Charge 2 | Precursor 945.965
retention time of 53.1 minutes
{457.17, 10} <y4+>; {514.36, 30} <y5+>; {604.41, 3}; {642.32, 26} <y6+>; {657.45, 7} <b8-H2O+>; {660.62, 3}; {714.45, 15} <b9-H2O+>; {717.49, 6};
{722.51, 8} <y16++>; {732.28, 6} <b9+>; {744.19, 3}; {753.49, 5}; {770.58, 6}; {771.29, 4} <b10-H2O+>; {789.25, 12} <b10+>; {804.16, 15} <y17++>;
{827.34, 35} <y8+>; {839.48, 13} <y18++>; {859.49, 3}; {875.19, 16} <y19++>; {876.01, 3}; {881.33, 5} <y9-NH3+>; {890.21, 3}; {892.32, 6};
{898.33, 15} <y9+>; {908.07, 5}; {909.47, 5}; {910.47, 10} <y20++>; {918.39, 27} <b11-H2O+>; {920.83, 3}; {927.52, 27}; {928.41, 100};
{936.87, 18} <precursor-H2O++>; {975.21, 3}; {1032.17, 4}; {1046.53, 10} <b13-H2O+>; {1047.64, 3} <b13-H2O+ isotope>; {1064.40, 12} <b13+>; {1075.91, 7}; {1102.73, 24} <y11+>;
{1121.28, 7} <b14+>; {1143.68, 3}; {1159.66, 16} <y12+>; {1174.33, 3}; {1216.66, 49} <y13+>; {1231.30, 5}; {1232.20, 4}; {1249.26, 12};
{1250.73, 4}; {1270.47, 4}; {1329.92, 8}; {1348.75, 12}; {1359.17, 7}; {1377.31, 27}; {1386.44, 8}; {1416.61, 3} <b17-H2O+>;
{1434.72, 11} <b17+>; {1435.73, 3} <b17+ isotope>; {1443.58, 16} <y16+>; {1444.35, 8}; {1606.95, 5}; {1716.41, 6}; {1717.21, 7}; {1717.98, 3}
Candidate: AAAAYGGLGGFGAGQQGPGQR (high, 99%)
Elemental formula: C81H123N27O26
Backbone bonds with an ion: 14 of 20
Specificity: one end was not made by the enzyme
Order taken from the database: G6-L8, F11-G12, P18-R21

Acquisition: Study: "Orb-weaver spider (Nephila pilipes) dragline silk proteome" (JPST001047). The sample was taken from Nephila pilipes. Recorded for this sample: material: dragline silk. Digestion of the proteins employed trypsin. For these measurements the instrument was LTQ Orbitrap. MS2 resolution: low (0.5 m/z tolerance).